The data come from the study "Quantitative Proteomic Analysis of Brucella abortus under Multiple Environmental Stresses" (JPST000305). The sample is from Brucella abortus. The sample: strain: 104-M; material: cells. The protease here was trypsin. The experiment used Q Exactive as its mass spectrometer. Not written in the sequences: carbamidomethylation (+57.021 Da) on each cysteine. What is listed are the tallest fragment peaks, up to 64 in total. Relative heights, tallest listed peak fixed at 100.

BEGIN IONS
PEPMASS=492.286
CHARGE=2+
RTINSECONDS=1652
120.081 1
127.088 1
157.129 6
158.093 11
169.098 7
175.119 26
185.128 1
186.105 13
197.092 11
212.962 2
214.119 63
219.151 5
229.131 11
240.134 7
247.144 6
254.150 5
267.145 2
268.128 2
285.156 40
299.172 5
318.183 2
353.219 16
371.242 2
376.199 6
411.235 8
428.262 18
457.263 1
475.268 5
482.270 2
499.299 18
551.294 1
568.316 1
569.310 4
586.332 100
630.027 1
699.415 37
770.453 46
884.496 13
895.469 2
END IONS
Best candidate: VNAISAGPVR (firm)
Bonds covered: 8 of 9
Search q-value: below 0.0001
Species: Brucella abortus
Labelled peaks:
y1-NH3 158.093
y1 175.119
internal AI 185.128
b2-NH3 197.092
b2 214.119
internal GPV 254.150
b3-H2O 267.145
b3-NH3 268.128
b3 285.156
internal NAI 299.172
y3 371.242
y4-NH3 411.235
y4 428.262
y5-NH3 482.270
y5 499.299
y6-H2O 568.316
y6-NH3 569.310
y6 586.332
y7 699.415
y8 770.453
y9 884.496